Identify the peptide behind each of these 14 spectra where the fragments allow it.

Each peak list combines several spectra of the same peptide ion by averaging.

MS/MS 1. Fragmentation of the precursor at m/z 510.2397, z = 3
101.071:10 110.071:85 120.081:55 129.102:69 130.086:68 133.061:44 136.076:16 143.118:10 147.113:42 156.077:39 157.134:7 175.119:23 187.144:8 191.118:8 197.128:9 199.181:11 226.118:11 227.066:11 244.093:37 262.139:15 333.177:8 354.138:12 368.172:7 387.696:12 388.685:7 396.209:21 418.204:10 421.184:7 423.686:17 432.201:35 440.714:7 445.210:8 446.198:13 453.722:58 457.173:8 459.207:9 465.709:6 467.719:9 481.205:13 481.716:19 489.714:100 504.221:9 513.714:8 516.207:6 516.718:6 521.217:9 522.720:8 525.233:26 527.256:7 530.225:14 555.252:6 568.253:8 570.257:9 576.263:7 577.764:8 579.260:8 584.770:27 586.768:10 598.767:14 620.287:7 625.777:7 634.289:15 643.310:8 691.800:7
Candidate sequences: {"DQLIAGVQDAFADK, carrying a potassium ion in place of a proton (+37.956 Da) at an undetermined site": "90%"}
Labelled peaks: {"101.071": "immonium Q", "120.081": "immonium F", "129.102": "y1-H2O", "130.086": "y1-NH3", "147.113": "y1", "227.066": "b2-NH3", "244.093": "b2", "262.139": "y2", "333.177": "y3", "521.217": "y10-H2O(2+)", "530.225": "y10(2+)", "577.764": "y11-H2O(2+)", "586.768": "y11(2+)", "643.310": "y12(2+)"}

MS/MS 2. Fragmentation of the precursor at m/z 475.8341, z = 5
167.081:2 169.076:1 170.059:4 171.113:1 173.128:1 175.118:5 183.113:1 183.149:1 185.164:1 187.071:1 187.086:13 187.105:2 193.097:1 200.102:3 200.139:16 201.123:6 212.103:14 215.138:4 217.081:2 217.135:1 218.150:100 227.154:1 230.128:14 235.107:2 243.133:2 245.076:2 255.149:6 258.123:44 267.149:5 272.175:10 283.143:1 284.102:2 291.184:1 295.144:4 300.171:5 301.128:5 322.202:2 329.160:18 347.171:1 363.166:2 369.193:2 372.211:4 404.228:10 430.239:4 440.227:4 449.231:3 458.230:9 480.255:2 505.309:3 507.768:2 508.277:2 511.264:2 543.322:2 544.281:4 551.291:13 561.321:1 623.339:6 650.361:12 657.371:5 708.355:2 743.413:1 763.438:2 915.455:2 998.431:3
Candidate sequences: {"YHPLWDEGYLSVGDTHTTRK": "90%"}
Intensity explained: 12%
Labelled peaks: {"301.128": "b2", "372.211": "y6(2+)", "449.231": "y8-H2O(2+)", "458.230": "y8(2+)", "505.309": "y4", "507.768": "y9(2+)", "508.277": "y9(2+)+i", "511.264": "b4", "551.291": "y10(2+)", "743.413": "y6", "915.455": "y8", "998.431": "b8"}

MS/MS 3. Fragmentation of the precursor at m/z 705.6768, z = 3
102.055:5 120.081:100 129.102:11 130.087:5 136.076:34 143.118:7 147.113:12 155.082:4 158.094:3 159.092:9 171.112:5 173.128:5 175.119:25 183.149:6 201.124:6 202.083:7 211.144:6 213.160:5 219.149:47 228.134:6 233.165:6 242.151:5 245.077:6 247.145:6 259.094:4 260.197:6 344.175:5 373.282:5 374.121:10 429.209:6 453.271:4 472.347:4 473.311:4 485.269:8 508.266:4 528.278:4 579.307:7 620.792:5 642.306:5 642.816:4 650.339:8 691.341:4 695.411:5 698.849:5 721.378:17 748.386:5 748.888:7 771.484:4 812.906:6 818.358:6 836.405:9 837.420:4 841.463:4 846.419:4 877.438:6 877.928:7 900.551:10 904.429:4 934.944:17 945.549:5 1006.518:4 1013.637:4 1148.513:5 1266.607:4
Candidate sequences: {"FVDEEVLPGTGLDAAAFWR, carrying a sodium ion in place of a proton (+21.982 Da) at an undetermined site": "99%"}
Labelled peaks: {"102.055": "immonium E", "120.081": "immonium F", "143.118": "internal-GL-CO", "155.082": "internal-PG", "158.094": "y1-NH3", "159.092": "immonium W", "171.112": "internal-GL", "175.119": "y1", "183.149": "internal-LP-CO", "211.144": "internal-LP", "213.160": "internal-VL", "219.149": "a2", "245.077": "internal-DE", "247.145": "b2", "344.175": "y2-NH3", "508.266": "y3", "579.307": "y4", "650.339": "y5", "721.378": "y6", "812.906": "y15(2+)", "836.405": "y7", "837.420": "y7+i", "877.438": "y16(2+)", "877.928": "y16(2+)+i", "934.944": "y17(2+)", "1006.518": "y9"}

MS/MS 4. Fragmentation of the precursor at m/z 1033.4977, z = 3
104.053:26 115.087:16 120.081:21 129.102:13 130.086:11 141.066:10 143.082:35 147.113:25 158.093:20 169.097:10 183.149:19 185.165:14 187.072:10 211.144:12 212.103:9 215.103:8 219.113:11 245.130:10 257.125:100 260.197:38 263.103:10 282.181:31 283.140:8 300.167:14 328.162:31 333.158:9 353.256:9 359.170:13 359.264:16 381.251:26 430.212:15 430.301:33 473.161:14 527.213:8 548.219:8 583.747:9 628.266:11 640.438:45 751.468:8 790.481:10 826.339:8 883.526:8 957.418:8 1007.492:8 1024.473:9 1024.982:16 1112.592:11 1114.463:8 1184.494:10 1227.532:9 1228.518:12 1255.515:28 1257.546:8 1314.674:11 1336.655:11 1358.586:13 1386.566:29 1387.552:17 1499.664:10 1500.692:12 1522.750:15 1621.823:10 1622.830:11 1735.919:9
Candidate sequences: {"AANAFDVDGETAAMLVSVAMNDDQPIAVLK plus a sodium ion in place of a proton (+21.982 Da), site not determined": "65%", "AANAFDVDGETAAMLVSVAMNDDQPLAVLK + a sodium ion in place of a proton (+21.982 Da) (site open)": "35%"}
Labelled peaks, taking the likeliest candidate: {"104.053": "immonium M", "115.087": "a2", "120.081": "immonium F", "129.102": "y1-H2O", "130.086": "y1-NH3", "143.082": "b2", "147.113": "y1", "183.149": "internal-PI-CO", "187.072": "internal-GE", "211.144": "internal-PI", "215.103": "internal-VD", "219.113": "internal-AF", "245.130": "internal-ML", "257.125": "b3", "260.197": "y2", "282.181": "internal-PIA", "300.167": "a4", "328.162": "b4", "333.158": "internal-NAF", "359.264": "y3", "381.251": "internal-PIAV", "430.301": "y4", "473.161": "internal-NDDQ", "640.438": "y6", "751.468": "y7-NH3", "826.339": "b8", "883.526": "y8", "1112.592": "y10", "1184.494": "b12", "1227.532": "a13", "1228.518": "a13+i", "1255.515": "b13", "1314.674": "y12", "1386.566": "b14", "1387.552": "b14+i", "1499.664": "b15", "1500.692": "b15+i"}

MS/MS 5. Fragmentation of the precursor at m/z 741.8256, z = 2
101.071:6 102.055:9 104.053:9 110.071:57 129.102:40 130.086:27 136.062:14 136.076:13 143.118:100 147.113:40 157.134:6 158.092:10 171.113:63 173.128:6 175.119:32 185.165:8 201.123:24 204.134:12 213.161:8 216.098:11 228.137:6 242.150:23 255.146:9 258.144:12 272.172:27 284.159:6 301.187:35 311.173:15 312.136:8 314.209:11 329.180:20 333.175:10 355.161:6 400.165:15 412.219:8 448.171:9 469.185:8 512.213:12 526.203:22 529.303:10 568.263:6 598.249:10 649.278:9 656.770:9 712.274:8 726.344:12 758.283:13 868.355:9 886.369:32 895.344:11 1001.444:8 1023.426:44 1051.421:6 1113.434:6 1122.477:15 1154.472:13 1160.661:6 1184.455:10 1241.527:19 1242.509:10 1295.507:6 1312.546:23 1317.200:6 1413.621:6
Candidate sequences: {"GIASMHC[+57.0215]SANVGEK and a sodium ion in place of a proton (+21.982 Da), position not fixed by the fragments": "99%"}
Labelled peaks: {"104.053": "immonium M", "110.071": "immonium H", "129.102": "y1-H2O", "130.086": "y1-NH3", "143.118": "a2", "147.113": "y1", "171.113": "b2", "242.150": "b3", "301.187": "a4", "311.173": "b4-H2O", "329.180": "b4", "355.161": "y3", "512.213": "y9(2+)", "568.263": "y5", "656.770": "y12(2+)", "726.344": "y7", "868.355": "y8-H2O", "886.369": "y8", "1023.426": "y9", "1154.472": "y10", "1241.527": "y11", "1295.507": "y12-NH3", "1312.546": "y12"}

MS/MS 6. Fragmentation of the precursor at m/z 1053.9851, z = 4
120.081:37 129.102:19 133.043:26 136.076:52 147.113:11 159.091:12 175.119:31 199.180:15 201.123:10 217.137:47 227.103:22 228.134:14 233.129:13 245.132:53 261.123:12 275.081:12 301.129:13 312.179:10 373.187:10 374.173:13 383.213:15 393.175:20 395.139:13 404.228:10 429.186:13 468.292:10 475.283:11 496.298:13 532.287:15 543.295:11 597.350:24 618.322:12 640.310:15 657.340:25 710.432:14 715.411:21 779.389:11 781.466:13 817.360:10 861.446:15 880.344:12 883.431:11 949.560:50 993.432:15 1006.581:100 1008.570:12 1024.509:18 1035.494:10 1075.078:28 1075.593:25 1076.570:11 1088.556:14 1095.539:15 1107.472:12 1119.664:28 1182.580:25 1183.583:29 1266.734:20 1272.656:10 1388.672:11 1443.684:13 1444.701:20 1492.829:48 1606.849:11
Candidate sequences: {"YHQFSGC[+57.0215]IN[+0.9840]C[+57.0215]GLC[+57.0215]YAAC[+57.0215]PQFGLN[+0.9840]PEFIGPAAITLAHR": "70%", "YHQFSGC[+57.0215]INC[+57.0215]GLC[+57.0215]YAAC[+57.0215]PQ[+0.9840]FGLN[+0.9840]PEFIGPAAITLAHR": "20%", "YHQFSGC[+57.0215]IN[+0.9840]C[+57.0215]GLC[+57.0215]YAAC[+57.0215]PQ[+0.9840]FGLNPEFIGPAAITLAHR": "10%"}
Labelled peaks, taking the likeliest candidate: {"120.081": "immonium F", "133.043": "immonium C(cam)", "136.076": "immonium Y", "175.119": "y1", "227.103": "internal-PE", "301.129": "b2", "312.179": "y2", "373.187": "internal-PQF", "374.173": "internal-PEF", "383.213": "y3", "395.139": "internal-C[+57.0215]YA", "429.186": "b3", "475.283": "y9(2+)", "496.298": "y4", "543.295": "internal-PQFGL", "597.350": "y5", "710.432": "y6", "781.466": "y7", "880.344": "b7", "949.560": "y9", "993.432": "b8", "1006.581": "y10", "1075.593": "y20(2+)", "1119.664": "y11", "1182.580": "y22-NH3(2+)", "1266.734": "y12", "1444.701": "y26(2+)", "1492.829": "y14"}

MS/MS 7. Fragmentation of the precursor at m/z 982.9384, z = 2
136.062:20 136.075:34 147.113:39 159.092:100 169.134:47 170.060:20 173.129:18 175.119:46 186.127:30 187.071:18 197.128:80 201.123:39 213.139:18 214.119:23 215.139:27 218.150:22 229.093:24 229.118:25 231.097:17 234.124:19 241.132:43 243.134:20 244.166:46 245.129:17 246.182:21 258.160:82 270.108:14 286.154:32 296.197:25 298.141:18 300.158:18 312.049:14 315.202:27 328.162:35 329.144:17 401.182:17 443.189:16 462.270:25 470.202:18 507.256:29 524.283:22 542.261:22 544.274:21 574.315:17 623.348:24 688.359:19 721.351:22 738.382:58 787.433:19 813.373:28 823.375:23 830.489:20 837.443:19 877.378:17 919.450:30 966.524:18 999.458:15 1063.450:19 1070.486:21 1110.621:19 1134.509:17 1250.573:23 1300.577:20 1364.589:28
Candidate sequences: {"WVDSITEAWAM[+15.9949]DNDAPK": "99%"}
Intensity explained: 30%
Labelled peaks: {"147.113": "y1", "159.092": "immonium W", "244.166": "y2", "258.160": "a2", "286.154": "b2", "315.202": "y3", "401.182": "b3", "470.202": "b4-H2O", "544.274": "y5", "813.373": "b7-H2O", "877.378": "y8", "999.458": "y9-CH4SO", "1063.450": "y9", "1070.486": "b9-H2O", "1300.577": "y12-CH4SO", "1364.589": "y12"}

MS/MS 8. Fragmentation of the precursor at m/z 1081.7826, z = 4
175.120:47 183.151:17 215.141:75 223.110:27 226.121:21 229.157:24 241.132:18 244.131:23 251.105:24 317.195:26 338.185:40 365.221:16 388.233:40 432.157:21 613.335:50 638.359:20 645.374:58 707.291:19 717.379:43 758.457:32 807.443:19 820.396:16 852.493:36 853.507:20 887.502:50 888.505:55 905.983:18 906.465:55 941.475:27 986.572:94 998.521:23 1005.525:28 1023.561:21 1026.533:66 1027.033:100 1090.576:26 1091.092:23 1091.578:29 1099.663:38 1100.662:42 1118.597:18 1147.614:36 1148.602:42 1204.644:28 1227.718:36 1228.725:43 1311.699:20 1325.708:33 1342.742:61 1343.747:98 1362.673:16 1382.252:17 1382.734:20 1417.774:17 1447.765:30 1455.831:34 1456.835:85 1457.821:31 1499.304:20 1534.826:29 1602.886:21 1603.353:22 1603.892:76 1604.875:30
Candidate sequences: {"YSSDYFDQLHAYAIELIN[+0.9840]KGLAYVDELTPEQIREYR": "85%"}
Intensity explained: 29%
Labelled peaks: {"175.120": "y1", "223.110": "a2", "251.105": "b2", "338.185": "y2", "717.379": "y11(2+)", "905.983": "y14(2+)", "941.475": "y15(2+)", "1023.561": "y26(3+)", "1026.533": "y17(2+)", "1027.033": "y17(2+)+i", "1090.576": "y8", "1091.578": "y8+i", "1204.644": "y20(2+)", "1325.708": "y22(2+)", "1382.252": "y23(2+)", "1382.734": "y23(2+)+i", "1417.774": "y24(2+)", "1499.304": "y25(2+)", "1534.826": "y26(2+)", "1603.353": "y27(2+)"}

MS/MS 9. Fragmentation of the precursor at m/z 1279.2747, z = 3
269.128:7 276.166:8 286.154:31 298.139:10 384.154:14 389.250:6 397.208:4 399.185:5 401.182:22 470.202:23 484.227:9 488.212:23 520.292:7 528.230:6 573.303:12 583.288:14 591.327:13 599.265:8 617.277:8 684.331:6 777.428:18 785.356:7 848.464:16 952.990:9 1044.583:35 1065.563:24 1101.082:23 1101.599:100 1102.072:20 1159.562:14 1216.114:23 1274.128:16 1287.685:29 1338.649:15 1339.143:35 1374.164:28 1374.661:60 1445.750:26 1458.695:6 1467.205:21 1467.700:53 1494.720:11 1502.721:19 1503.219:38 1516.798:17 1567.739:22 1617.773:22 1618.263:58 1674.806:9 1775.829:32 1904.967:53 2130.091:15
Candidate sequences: {"WVDSITEAWAMDN[+0.9840]DAPKPYQAGTWGPVASVAMITR": "99%"}
Intensity explained: 76%
Labelled peaks: {"276.166": "y2", "286.154": "b2", "389.250": "y3", "401.182": "b3", "470.202": "b4-H2O", "488.212": "b4", "520.292": "y4", "583.288": "b5-H2O", "591.327": "y5", "684.331": "b6-H2O", "777.428": "y7", "848.464": "y8", "952.990": "y18(2+)", "1044.583": "y10", "1065.563": "y20(2+)", "1101.082": "y21(2+)", "1101.599": "y11", "1216.114": "y23(2+)", "1287.685": "y12", "1339.143": "y25(2+)", "1374.661": "y26(2+)", "1445.750": "y14", "1458.695": "y27-H2O(2+)", "1467.700": "y27(2+)", "1503.219": "y28(2+)", "1516.798": "y15", "1567.739": "y29(2+)", "1618.263": "y30(2+)", "1674.806": "y31(2+)", "1775.829": "y33(2+)", "1904.967": "y18"}

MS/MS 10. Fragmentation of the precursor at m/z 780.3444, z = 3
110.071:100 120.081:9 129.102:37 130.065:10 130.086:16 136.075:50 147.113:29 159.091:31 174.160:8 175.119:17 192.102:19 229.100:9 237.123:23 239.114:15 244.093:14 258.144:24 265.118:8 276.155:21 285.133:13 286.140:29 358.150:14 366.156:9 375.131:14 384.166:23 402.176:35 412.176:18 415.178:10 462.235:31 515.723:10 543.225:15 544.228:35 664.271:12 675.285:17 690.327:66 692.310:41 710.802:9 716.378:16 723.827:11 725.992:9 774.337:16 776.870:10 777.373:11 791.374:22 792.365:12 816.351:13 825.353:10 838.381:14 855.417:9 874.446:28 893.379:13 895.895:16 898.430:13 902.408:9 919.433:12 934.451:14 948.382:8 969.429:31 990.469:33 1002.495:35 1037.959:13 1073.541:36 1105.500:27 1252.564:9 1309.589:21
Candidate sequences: {"YTHFDAGTHGFN[+0.9840]AQTPMWEK": "99%"}
Intensity explained: 73%
Labelled peaks: {"110.071": "immonium H", "120.081": "immonium F", "129.102": "y1-H2O", "130.086": "y1-NH3", "136.075": "immonium Y", "147.113": "y1", "159.091": "immonium W", "229.100": "internal-PM", "237.123": "a2", "239.114": "internal-TH", "244.093": "internal-DAG", "258.144": "y2-H2O", "265.118": "b2", "276.155": "y2", "285.133": "internal-HF", "384.166": "b3-H2O", "402.176": "b3", "415.178": "internal-PMW", "462.235": "y3", "515.723": "b9(2+)", "544.228": "b10(2+)", "664.271": "b5", "675.285": "b12(2+)", "690.327": "y5", "692.310": "y18(3+)", "710.802": "b13(2+)", "723.827": "y12(2+)", "725.992": "y19(3+)", "791.374": "y6", "792.365": "y6+i", "816.351": "b15-H2O(2+)", "825.353": "b15(2+)", "838.381": "y15(2+)", "893.379": "b8", "895.895": "y16(2+)", "902.408": "y7-NH3", "919.433": "y7", "969.429": "y17(2+)", "990.469": "y8", "1037.959": "y18(2+)", "1105.500": "y9", "1252.564": "y10", "1309.589": "y11"}

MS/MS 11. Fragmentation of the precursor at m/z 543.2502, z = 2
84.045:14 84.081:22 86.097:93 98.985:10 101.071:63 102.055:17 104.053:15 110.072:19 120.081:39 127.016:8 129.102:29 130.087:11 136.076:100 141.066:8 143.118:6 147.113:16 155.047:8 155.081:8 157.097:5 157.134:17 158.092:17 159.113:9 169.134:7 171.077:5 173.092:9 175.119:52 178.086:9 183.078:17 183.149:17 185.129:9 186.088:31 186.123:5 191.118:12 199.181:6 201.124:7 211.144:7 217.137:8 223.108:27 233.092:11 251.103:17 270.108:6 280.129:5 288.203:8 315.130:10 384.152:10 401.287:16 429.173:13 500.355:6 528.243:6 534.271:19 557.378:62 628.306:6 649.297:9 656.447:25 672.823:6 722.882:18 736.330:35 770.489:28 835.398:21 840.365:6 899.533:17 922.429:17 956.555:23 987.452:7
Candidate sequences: {"YSVSDMIN[+0.9840]R": "99%"}
Intensity explained: 37%
Labelled peaks: {"86.097": "immonium L/I", "104.053": "immonium M", "136.076": "immonium Y", "158.092": "y1-NH3", "175.119": "y1", "223.108": "a2", "233.092": "b2-H2O", "251.103": "b2", "534.271": "y4", "649.297": "y5", "736.330": "y6", "835.398": "y7", "922.429": "y8"}

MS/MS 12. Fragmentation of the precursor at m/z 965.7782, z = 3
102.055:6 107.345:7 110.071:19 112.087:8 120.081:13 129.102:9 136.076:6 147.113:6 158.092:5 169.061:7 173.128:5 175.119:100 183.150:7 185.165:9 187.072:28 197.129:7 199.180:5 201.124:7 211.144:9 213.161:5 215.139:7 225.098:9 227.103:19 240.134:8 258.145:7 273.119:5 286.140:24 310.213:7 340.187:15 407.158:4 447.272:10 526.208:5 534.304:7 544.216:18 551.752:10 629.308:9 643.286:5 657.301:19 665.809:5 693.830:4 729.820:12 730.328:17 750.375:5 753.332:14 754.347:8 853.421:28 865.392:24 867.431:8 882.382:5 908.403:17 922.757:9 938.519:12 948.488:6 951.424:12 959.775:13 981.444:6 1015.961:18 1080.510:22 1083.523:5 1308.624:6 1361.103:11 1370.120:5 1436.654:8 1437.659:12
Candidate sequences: {"EGVITVE[+43.9898]EGSGLENELDVVEGMQFDR": "55%", "EGVITVEE[+43.9898]GSGLENELDVVEGMQFDR": "20%", "EGVITVEEGSGLE[+43.9898]NELDVVEGMQFDR": "10%"}
Labelled peaks, taking the likeliest candidate: {"102.055": "a1", "112.087": "immonium R-NH3", "120.081": "immonium F", "158.092": "y1-NH3", "169.061": "b2-H2O", "175.119": "y1", "187.072": "b2", "258.145": "a3", "273.119": "y2-NH3", "286.140": "b3", "753.332": "y6", "754.347": "b7-H2O", "882.382": "y7", "922.757": "y25(3+)", "959.775": "p-H2O(3+)", "981.444": "y8", "1080.510": "y9", "1308.624": "y11", "1437.659": "y12"}

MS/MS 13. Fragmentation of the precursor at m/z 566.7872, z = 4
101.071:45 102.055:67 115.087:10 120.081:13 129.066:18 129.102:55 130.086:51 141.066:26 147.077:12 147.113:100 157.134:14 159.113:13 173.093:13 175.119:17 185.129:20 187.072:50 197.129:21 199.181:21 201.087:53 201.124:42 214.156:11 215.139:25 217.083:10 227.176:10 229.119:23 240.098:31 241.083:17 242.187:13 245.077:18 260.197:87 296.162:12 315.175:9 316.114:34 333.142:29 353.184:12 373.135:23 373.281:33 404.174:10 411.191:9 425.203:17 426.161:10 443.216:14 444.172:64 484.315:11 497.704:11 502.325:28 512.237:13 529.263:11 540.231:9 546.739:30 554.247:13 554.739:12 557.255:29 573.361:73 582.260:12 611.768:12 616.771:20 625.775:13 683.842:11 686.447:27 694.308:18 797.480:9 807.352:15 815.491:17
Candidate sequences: {"ADEQILDIGDASAQELAEILK + a sodium ion in place of a proton (+21.982 Da) (site open)": "99%"}
Labelled peaks: {"101.071": "immonium Q", "102.055": "immonium E", "129.102": "y1-H2O", "130.086": "y1-NH3", "147.113": "y1", "157.134": "internal-LA-CO", "173.093": "internal-AE-CO", "185.129": "internal-LA", "187.072": "b2", "199.181": "internal-IL-CO", "201.087": "internal-AE", "217.083": "internal-DE-CO", "227.176": "internal-IL", "242.187": "y2-H2O", "245.077": "internal-DE", "260.197": "y2", "316.114": "b3", "373.135": "internal-DEQ", "373.281": "y3", "426.161": "b4-H2O", "443.216": "internal-ELAE", "444.172": "b4", "484.315": "y4-H2O", "502.325": "y4", "529.263": "a5", "540.231": "b5-NH3", "557.255": "b5", "573.361": "y5", "686.447": "y6", "797.480": "y7-H2O", "807.352": "b7", "815.491": "y7"}

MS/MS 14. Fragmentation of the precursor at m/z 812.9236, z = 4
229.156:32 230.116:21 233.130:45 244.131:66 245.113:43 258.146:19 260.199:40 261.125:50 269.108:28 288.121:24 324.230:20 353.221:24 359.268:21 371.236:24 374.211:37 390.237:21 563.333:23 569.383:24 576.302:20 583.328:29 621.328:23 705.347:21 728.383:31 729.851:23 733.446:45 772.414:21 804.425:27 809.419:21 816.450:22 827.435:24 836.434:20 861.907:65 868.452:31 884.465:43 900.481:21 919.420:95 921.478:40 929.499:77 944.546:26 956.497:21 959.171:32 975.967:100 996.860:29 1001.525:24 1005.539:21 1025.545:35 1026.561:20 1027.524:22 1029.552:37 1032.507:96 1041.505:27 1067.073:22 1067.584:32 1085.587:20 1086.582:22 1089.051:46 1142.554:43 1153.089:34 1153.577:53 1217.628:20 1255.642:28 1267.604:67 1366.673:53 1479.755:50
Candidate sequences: {"YPLISELKQILLDTYYGRDYVEGETAAK": "99%"}
Intensity explained: 45%
Labelled peaks: {"233.130": "a2", "244.131": "internal-TAA", "261.125": "b2", "288.121": "internal-GET", "324.230": "internal-PLI", "353.221": "internal-ELK-H2O", "371.236": "internal-ELK", "374.211": "b3", "390.237": "y4", "576.302": "y6", "705.347": "y7", "729.851": "y13(2+)", "816.450": "b7", "861.907": "y15(2+)", "919.420": "y16(2+)", "921.478": "y24(3+)", "944.546": "b8", "959.171": "y25(3+)", "975.967": "y17(2+)", "996.860": "y26(3+)", "1032.507": "y18(2+)", "1089.051": "y19(2+)", "1153.089": "y20(2+)", "1153.577": "y20(2+)+i"}

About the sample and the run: Derived from Escherichia coli. Acquired with HCD fragmentation.